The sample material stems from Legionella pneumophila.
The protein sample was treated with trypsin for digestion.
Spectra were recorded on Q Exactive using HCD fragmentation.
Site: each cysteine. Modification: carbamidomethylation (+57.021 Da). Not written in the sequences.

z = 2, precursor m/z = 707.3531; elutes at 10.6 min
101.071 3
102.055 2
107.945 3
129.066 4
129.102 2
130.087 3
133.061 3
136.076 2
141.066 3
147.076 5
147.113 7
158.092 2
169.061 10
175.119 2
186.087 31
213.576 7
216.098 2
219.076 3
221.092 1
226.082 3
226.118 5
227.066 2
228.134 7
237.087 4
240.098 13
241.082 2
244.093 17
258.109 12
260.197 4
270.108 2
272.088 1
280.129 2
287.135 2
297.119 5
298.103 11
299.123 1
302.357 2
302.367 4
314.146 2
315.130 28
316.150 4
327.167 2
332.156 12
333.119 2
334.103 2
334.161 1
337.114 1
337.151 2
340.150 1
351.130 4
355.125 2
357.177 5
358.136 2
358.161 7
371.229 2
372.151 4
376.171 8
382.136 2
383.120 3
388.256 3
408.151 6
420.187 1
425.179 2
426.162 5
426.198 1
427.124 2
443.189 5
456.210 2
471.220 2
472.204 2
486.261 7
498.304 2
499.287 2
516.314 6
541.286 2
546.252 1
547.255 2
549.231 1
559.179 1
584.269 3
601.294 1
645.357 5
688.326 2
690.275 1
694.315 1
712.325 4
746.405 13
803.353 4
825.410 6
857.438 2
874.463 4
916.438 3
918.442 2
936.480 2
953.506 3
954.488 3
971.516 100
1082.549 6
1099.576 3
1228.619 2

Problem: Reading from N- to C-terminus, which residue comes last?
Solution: K, that is, lysine.

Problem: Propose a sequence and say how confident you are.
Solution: ANEQPQTEQQLK
Certainty: 99%
Lower-ranked matches: none in contention

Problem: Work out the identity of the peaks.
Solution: [(101.071, "immonium Q"), (102.055, "immonium E"), (129.102, "y1-H2O"), (130.087, "y1-NH3"), (147.113, "y1"), (158.092, "a2"), (169.061, "b2-NH3"), (186.087, "b2"), (216.098, "int(NE-CO)"), (226.082, "int(NE-H2O)"), (226.118, "int(QP)"), (240.098, "int(EQ-H2O)"), (244.093, "int(NE)"), (258.109, "int(EQ)"), (260.197, "y2"), (287.135, "a3"), (297.119, "b3-H2O"), (298.103, "b3-NH3"), (315.130, "b3"), (327.167, "int(PQT)"), (371.229, "y3-NH3"), (372.151, "int(NEQ)"), (388.256, "y3"), (425.179, "b4-H2O"), (426.162, "b4-NH3"), (443.189, "b4"), (456.210, "int(PQTE)"), (486.261, "y8++"), (498.304, "y4-H2O"), (499.287, "y4-NH3"), (516.314, "y4"), (541.286, "y9-H2O++"), (584.269, "int(PQTEQ)"), (645.357, "y5"), (712.325, "int(PQTEQQ)"), (746.405, "y6"), (857.438, "y7-NH3"), (874.463, "y7"), (953.506, "y8-H2O"), (954.488, "y8-NH3"), (971.516, "y8"), (1082.549, "y9-NH3"), (1099.576, "y9"), (1228.619, "y10")]

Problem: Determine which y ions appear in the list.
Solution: y1, y2, y3, y4, y5, y6, y7, y8, y9 and y10.

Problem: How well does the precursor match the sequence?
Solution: The m/z calculates to 707.3521, so the error is +1.5 ppm.

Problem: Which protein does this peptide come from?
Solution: Probable chromosome-partitioning protein ParB (spo0J_2, A0A378KGY6), residues 25 to 36; it is shared, with other genes numbering 3.

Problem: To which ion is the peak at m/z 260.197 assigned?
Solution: The signal at m/z 260.197 is annotated y2: the last 2 residues (LK), charge 1+.